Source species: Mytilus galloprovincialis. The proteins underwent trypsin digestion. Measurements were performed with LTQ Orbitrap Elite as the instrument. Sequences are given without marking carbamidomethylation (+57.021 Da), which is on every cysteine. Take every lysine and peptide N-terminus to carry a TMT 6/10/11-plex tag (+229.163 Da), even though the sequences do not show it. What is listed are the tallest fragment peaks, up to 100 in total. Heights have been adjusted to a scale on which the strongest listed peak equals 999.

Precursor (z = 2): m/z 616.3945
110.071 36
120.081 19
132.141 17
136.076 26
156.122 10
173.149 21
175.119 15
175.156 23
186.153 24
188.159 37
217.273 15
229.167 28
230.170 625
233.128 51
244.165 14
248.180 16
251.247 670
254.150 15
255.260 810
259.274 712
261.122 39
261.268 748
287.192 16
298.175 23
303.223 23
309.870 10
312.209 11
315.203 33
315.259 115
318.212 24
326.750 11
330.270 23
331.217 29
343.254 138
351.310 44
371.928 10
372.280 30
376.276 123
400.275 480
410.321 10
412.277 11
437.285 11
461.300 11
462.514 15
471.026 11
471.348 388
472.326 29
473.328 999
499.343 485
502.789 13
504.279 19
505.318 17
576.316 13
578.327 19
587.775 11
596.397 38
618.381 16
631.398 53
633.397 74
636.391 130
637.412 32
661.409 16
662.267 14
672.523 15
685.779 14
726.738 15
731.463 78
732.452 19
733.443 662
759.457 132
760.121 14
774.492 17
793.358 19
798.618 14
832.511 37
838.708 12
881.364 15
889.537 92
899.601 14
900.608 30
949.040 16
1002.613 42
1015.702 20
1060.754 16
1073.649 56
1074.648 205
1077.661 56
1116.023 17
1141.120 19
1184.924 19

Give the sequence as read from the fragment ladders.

With m/z 616.3945 and charge 2+, the precursor has a neutral mass of 1230.774 Da.

In the y series, reading runs from the C-terminus and begins at water plus a proton (19.018):
y1 376.276: +357.258 = K(+229.16)
y2 473.328: +97.052 = P
y3 636.391: +163.063 = Y
y4 733.443: +97.052 = P
y5 832.511: +99.068 = V
y6 889.537: +57.026 = G
Final y -> MH+: 342.24 = L/I with the terminal +229.16

Reading from the N-terminal end, the b series starts at a proton (1.007):
b1 343.254: +342.247 = L/I with the terminal +229.16
b2 400.275: +57.021 = G
b3 499.343: +99.068 = V
b4 596.397: +97.054 = P
b5 759.457: +163.060 = Y
Delta mass, final b ion to full peptide (MH+ minus water): 454.31 = a mass that would fit K(+229.16) + P

Calculated mass 1230.774 Da; matched peptide LGVPYPK. Note that the steps do not separate L from I.

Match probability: 99%
Peak assignments: 376.28 (y(1) +K), 473.33 (y(2) +P), 636.39 (y(3) +Y), 733.44 (y(4) +P), 832.51 (y(5) +V), 889.54 (y(6) +G), 343.25 (b(1) +L), 400.28 (b(2) +G), 499.34 (b(3) +V), 596.40 (b(4) +P), 759.46 (b(5) +Y), 618.38 (y(3)-H2O), 315.26 (a(1)), 372.28 (a(2)), 471.35 (a(3)), 731.46 (a(5)), 233.13 (int. PY-CO), 254.15 (int. GVP), 261.12 (int. PY), 136.08 (imm. Y), 230.17 (intact tag)